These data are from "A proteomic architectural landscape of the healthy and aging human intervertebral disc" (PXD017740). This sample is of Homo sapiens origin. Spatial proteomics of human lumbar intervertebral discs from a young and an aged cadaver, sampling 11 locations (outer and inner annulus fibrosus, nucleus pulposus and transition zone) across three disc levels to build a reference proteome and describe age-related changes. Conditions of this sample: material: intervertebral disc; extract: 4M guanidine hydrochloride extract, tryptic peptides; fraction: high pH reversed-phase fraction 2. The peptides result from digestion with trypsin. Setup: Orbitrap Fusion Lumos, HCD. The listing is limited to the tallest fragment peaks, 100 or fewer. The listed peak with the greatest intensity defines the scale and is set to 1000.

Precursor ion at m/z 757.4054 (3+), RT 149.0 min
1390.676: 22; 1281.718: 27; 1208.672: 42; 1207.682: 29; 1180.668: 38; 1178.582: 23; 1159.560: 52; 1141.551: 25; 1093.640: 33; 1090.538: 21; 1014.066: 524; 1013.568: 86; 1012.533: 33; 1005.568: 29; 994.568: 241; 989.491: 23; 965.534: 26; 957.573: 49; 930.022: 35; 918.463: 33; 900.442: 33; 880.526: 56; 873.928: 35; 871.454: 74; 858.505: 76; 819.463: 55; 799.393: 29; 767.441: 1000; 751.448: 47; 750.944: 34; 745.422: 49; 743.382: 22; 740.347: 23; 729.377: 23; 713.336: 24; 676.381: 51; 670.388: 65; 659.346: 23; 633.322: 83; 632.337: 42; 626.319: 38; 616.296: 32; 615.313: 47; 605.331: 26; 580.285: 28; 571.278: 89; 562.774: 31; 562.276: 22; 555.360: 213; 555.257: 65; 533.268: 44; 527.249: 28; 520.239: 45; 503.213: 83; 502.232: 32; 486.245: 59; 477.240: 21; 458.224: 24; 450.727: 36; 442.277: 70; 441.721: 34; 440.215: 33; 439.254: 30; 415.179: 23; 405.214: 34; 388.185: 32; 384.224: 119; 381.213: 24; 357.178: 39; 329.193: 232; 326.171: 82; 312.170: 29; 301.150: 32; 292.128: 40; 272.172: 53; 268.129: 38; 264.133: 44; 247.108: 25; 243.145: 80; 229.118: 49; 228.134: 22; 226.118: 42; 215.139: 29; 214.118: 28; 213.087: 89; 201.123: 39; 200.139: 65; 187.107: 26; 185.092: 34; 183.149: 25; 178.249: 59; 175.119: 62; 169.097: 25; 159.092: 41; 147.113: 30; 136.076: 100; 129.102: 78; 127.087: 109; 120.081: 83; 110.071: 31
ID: QYLDLPSTATSVNIPDLLPGR
Posterior probability: 99%
Lower-ranked matches: none
Elemental formula: C101H164N26O33 | Monoisotopic mass: 2269.1954 Da | Precursor mass error: -0.5 ppm | Backbone bonds with an ion: 16 of 20 | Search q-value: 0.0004 | Protein: Fibronectin (FN1, P02751) | Protein's organism: Homo sapiens | Observed mass: 2269.194 Da | Cleavage: one end was not made by the enzyme
Ion assignments:
767.44 y7
994.57 y9
329.19 y3
555.36 y5
384.22 y7^2
136.08 Y immonium
213.09 PD internal
503.21 b4-NH3
633.32 b5
326.17 DLP internal
442.28 y4
670.39 y6
200.14 NI-CO internal
175.12 y1
880.53 y8
1159.56 b11-H2O
229.12 LD internal
615.31 b5-H2O
520.24 b4
264.13 a2
292.13 b2
357.18 PSTA internal
201.12 LD-CO internal
1180.67 y11
185.09 PS internal
405.21 b3
1093.64 y10
918.46 b8
440.22 NIPD internal
900.44 b8-H2O
301.15 SVN internal
502.23 b4-H2O
388.19 b3-NH3
616.30 b5-NH3
439.25 LDLP internal
799.39 b7-H2O
312.17 y3-NH3
214.12 VN internal
1281.72 y12
605.33 a5
187.11 SV internal
169.10 SV-H2O internal
458.22 PSTAT internal
989.49 b9
1390.68 b13
228.13 NI internal
1090.54 b10